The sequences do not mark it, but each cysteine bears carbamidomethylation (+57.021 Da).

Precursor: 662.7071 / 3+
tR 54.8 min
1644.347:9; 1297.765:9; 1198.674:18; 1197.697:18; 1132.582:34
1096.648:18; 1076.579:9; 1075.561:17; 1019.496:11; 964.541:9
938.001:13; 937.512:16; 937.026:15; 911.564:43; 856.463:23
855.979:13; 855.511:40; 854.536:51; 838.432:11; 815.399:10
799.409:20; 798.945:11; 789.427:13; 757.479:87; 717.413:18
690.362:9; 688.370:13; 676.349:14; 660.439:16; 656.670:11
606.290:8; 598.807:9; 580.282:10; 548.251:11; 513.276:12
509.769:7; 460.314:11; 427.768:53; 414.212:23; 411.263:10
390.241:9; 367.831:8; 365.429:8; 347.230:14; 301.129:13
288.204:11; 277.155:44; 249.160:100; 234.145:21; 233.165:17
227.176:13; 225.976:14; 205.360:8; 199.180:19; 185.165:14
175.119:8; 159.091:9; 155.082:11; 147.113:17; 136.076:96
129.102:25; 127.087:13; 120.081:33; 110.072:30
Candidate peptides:
1) LYLYHVTGQGPPSLLLSK | 99%
PTMs: none | Chemical formula: C94H148N22O25 | Calculated monoisotopic mass: 1985.0986 Da | Matched intensity: 67% | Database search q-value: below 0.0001 | Order taken from the database: G8-Q9, S13-L14
Peak assignments:
249.160: a2
136.076: immonium Y
757.479: y7
427.768: y8++
854.536: y8
277.155: b2
911.564: y9
1132.582: b10
110.072: immonium H
129.102: y1-H2O
414.212: LYH internal
234.145: y2
199.180: LL-CO internal
1096.648: y11
717.413: y14++
1197.697: y12
1075.561: b9
147.113: y1
660.439: y6
937.026: y17++
347.230: y3
301.129: YH internal
127.087: GP-CO internal
789.427: b6
227.176: LL internal
155.082: GP internal
798.945: y15++
460.314: y4
411.263: PSLL internal
390.241: b3
690.362: b5

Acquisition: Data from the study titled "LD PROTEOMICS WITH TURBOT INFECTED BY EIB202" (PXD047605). Source species: Scophthalmus maximus. The sample: material: liver lipid droplets; time: 48 hours post-injection; treatment: PBS injection (control). The digest was prepared with trypsin. For these measurements the instrument was Q Exactive HF and fragmentation was done by HCD.